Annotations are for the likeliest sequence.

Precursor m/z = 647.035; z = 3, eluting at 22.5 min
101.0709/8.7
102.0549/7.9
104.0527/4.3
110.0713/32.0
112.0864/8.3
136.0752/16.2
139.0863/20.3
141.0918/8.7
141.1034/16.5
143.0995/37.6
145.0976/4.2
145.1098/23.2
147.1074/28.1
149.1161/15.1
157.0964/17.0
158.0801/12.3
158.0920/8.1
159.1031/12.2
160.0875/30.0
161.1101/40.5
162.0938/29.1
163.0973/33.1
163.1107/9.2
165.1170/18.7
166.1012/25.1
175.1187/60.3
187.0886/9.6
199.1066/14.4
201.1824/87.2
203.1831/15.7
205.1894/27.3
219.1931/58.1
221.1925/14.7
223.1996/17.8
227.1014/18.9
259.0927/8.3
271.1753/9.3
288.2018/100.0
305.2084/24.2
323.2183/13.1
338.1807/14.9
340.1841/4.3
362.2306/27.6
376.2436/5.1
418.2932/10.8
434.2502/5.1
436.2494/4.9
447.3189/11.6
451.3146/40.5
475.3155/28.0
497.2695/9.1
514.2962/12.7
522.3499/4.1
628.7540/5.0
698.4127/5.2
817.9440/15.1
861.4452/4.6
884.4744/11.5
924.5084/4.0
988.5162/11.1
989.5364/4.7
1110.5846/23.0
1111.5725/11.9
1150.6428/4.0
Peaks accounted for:
175.1187: y1
288.2018: y2
514.2962: y4
698.4127: y6
884.4744: y8
1110.5846: y10
362.2306: b1
475.3155: b2
158.0920: y1-NH3
271.1753: y2-NH3
497.2695: y4-NH3
817.9440: b13-NH3(2+)
447.3189: a2
340.1841: internal IPE
102.0549: E immonium
112.0864: R-NH3 immonium
305.2084: tag ion
Top hit: (itraq8)-GIPTRPEGEAIPELR [almost certain]
Modified residues: an iTRAQ 8-plex tag on the N-terminus | Elemental formula: C78[13C]7H143N24[15N]O26 | Calculated mass: 1938.0841 Da | Matched intensity: 30% | Bonds covered: 8 of 14 | Observed mass: 1938.083 Da

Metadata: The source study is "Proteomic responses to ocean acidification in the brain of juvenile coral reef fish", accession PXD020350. Source organism: Acanthochromis polyacanthus. Experimental condition: material: whole brain; time: juvenile, 5 weeks old; extract: protein, tryptic peptides, SCX fractionated; mixed channels: control and elevated CO2 (short-term, long-term, inter-generational) for sensitive and tolerant parental phenotypes. Cleaved with trypsin. Instrument for these spectra: Q Exactive HF.